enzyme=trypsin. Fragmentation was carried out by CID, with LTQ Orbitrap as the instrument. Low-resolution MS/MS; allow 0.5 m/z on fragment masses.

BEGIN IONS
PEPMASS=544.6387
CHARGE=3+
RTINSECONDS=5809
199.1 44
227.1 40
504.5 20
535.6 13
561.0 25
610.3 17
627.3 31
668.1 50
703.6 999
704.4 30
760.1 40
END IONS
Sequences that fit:
1) LIADVLSQYPDKAAK (confidence 0.90)
Calculated mass: 1630.8930 Da
Share of listed intensity explained: 92%
Bond coverage: 4 of 14
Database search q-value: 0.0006
Measured neutral mass: 1630.894 Da
Stretches of unproven order: D4-V5, L6-K15
Peak identities: 199.1: a2; 227.1: b2; 561.0: y10++; 668.1: y12++; 703.6: y13++; 760.1: y14++